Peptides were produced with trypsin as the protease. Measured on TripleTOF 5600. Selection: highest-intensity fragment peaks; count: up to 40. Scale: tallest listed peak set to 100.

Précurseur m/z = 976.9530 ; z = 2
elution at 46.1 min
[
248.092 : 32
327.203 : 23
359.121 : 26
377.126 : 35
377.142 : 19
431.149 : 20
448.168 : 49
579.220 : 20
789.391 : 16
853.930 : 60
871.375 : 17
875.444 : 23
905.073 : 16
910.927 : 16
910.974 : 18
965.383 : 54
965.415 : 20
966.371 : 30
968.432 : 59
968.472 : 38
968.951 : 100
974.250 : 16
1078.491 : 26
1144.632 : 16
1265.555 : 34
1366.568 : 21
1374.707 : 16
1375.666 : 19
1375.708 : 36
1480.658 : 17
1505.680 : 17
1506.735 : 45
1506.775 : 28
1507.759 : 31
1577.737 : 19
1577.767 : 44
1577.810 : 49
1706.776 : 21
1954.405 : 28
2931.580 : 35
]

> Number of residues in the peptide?
A total of 16 residues.

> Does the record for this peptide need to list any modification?
Modifications to report: none.

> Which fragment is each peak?
y2 at 248.092; b3 at 327.203; y3-H2O at 359.121; y3 at 377.126; y4-NH3 at 431.149; y4 at 448.168; b7 at 875.444; y8 at 965.415; precursor-NH3 2+ at 968.432; y9 at 1078.491; b9 at 1144.632; b11 at 1374.707

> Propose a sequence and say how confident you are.
VLNFNTWIRETMAEND, 0.99

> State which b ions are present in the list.
b3, b7, b9 and b11.